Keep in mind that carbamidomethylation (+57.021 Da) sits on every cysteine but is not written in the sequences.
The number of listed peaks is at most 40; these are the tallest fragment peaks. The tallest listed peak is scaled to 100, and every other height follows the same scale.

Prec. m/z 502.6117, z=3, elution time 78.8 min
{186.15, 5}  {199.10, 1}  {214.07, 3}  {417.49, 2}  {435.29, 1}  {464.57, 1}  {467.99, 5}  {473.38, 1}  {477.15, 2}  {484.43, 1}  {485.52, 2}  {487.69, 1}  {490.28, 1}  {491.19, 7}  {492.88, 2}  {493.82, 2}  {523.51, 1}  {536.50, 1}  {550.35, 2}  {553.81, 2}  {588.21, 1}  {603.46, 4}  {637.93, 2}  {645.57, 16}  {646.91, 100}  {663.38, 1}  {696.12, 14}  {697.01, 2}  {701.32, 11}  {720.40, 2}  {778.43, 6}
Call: NVSVKVDEVEFIK
Estimated confidence: 0.99
Runners-up: n/a
PTMs: none; Precursor mass error: -0.3 ppm; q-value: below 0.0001; Species: Staphylococcus aureus; Order not shown by the fragments: K5-E10, F11-K13
Interpreted peaks: {"y11++": 646.91, "y12++": 696.12, "a2": 186.15, "y10++": 603.46, "b2": 214.07, "y11-H2O++": 637.93, "b10++": 550.35, "y9++": 553.81}

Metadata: The material is from Staphylococcus aureus subsp. aureus str. Newman. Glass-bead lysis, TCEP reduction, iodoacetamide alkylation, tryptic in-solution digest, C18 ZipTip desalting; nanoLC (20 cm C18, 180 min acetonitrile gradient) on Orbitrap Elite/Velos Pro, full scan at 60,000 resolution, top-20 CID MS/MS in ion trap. The enzyme used for digestion was trypsin. Which fragmentation method? CID. Fragments were measured at unit resolution, so match them within 0.5 m/z.